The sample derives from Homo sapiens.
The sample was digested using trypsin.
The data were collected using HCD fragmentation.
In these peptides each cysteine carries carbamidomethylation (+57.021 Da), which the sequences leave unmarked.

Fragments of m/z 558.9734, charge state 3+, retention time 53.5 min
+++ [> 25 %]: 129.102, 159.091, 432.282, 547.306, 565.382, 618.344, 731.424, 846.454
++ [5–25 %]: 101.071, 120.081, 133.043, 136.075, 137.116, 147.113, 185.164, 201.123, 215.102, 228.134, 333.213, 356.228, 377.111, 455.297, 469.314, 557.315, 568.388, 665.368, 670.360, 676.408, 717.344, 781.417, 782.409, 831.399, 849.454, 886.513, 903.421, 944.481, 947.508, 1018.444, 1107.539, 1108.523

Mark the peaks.
129.102 = y_1-H2O; 133.043 = immonium C(cam); 147.113 = y_1; 215.102 = internal DV; 228.134 = b_2; 333.213 = y_3; 356.228 = b_3; 377.111 = internal CTD; 432.282 = y_4; 455.297 = internal NKLV; 469.314 = b_4; 547.306 = y_5; 568.388 = b_5; 618.344 = y_6; 731.424 = y_7; 781.417 = y_14++; 846.454 = y_8; 944.481 = b_8; 947.508 = y_9; 1107.539 = y_10

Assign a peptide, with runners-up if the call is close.
1. INKLVCTDIADVSVK, probability 99%

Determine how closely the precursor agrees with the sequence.
Calc. m/z 558.9747, error -2.3 ppm.

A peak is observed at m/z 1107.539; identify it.
For m/z 1107.539, the assignment is y_10: the last 10 residues (CTDIADVSVK), charge 1+.

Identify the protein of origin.
mRNA cap guanine-N(7) methyltransferase (RNMT, O43148), residues 220 to 234.

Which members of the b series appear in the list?
b2, b3, b4, b5 and b8.